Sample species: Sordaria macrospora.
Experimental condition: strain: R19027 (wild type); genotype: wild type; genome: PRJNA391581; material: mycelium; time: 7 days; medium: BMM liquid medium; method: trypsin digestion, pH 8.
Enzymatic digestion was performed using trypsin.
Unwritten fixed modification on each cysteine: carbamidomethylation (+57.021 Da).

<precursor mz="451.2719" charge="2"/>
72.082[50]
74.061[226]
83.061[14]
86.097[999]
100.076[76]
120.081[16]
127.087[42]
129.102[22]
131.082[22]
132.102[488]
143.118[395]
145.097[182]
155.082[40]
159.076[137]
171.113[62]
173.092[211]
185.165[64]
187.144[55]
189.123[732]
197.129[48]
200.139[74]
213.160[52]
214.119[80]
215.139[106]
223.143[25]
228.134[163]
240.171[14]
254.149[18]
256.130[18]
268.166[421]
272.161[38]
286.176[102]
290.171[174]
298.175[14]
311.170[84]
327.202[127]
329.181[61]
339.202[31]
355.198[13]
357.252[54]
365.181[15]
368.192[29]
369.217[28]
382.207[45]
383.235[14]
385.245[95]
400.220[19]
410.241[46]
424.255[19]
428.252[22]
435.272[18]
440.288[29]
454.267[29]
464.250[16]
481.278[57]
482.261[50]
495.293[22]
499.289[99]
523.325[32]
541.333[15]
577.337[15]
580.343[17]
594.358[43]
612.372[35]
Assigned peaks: 86.097 [imm(L/I)] | 189.123 [y2] | 132.102 [y1] | 268.166 [b3-H2O] | 74.061 [imm(T)] | 173.092 [b2] | 145.097 [a2] | 290.171 [y3] | 228.134 [NL internal] | 159.076 [TG internal] | 327.202 [LVN internal] | 215.139 [TL internal] | 286.176 [b3] | 499.289 [b5] | 385.245 [b4] | 311.170 [NLT-H2O internal] | 214.119 [VN internal] | 200.139 [NL-CO internal] | 185.165 [LV-CO internal] | 171.113 [y2-H2O] | 329.181 [NLT internal] | 481.278 [b5-H2O] | 187.144 [TL-CO internal] | 357.252 [a4] | 213.160 [LV internal] | 72.082 [imm(V)] | 482.261 [b5-NH3] | 197.129 [TL-H2O internal] | 594.358 [b6-H2O] | 155.082 [b2-H2O] | 272.161 [y3-H2O] | 612.372 [b6] | 440.288 [LVNL internal] | 428.252 [TLVN internal] | 131.082 [TG-CO internal]
Sequence: ATLVNLTGL, 0.99
PTMs: none
Theoretical neutral mass: 900.5280 Da
Intensity explained: 83%
Cleavages seen: 7 of 8
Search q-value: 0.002
Taxon: Sordaria macrospora
Termini: one end was not made by the enzyme
Residues whose order the peaks leave open: A1-T2